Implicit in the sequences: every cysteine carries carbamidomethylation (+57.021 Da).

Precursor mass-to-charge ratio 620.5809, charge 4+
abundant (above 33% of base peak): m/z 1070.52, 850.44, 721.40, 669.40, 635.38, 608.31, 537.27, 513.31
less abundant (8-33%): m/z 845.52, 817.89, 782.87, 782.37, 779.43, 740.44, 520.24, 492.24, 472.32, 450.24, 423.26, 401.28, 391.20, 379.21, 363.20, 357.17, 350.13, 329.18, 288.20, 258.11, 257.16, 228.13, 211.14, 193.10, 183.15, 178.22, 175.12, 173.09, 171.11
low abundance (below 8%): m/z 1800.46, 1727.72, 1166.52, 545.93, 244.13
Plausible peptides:
1. AADVLKDEGYKMAGNAPIYAILR (very likely)
Monoisotopic mass: 2478.2941 Da; Error: +0.2 ppm; Intensity explained: 33%; Species: Mycolicibacterium smegmatis; Measured neutral mass: 2478.294 Da; Order taken from the database: A1-D3, L5-N15, P17-I18
Fragment assignments:
* 175.12 = y1
* 288.20 = y2
* 401.28 = y3
* 472.32 = y4
* 635.38 = y5
* 845.52 = y7
* 423.26 = y7++
* 258.11 = b3
* 357.17 = b4
* 782.37 = b15++
* 817.89 = b16++
* 329.18 = a4
* 350.13 = int(EGY)
* 782.87 = b15++ M+1
Likely co-fragmented peptide: GLGYEIASAFGR [z=2] - b2 171.11, b3 228.13, y3 379.21, b4 391.20, y4 450.24, b5 520.24, y5 537.27, y6 608.31, y7 721.40, y8 850.44, y10 1070.52

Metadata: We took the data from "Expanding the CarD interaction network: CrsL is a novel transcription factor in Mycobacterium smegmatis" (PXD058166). The specimen is from Mycolicibacterium smegmatis. Protease for the digest: trypsin. MS/MS on Orbitrap Fusion Lumos, fragmentation by HCD.